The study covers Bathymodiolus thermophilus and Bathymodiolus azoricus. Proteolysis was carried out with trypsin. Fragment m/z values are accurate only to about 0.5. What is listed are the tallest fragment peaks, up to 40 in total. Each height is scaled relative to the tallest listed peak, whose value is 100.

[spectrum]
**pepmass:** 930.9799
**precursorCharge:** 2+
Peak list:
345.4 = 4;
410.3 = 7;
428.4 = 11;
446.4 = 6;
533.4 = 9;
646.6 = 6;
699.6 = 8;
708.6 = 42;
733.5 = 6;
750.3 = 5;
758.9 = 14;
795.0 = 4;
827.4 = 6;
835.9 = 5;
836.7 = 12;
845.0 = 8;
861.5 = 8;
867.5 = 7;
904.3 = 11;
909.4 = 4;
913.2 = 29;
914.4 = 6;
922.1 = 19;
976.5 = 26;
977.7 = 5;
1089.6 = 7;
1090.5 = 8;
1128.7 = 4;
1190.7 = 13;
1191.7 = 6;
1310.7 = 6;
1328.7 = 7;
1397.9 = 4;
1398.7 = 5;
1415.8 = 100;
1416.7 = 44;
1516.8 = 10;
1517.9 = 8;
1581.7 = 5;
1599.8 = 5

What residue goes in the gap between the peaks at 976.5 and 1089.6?
The step is 113.1; leucine or isoleucine (L/I) has residue mass 113.1 and matches it.

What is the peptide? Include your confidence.
ATTATPQTLDQSISTTPK (confident, 99%)

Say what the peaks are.
533.4 (y5); 646.6 (y6 +I); 733.5 (y7 +S); 861.5 (y8 +Q); 976.5 (y9 +D); 1089.6 (y10 +L); 1190.7 (y11 +T); 1415.8 (y13 +PQ); 708.6 (y13²⁺); 758.9 (y14²⁺ +T); 845.0 (y16²⁺ +TA); 1128.7 (b11); 1328.7 (b13 +SI); 699.6 (y13-H2O²⁺); 835.9 (y16-H2O²⁺); 867.5 (b9-H2O); 1310.7 (b13-H2O); 1599.8 (b16-H2O); 428.4 (b5-H2O or y4-H2O); 1516.8 (y14 or b15); 922.1 (precursor-H2O²⁺); 977.7 (y9 M+1); 1191.7 (y11 M+1); 1416.7 (y13 M+1)

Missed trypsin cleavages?
Missed sites: 0.

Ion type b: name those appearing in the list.
b11 and b13.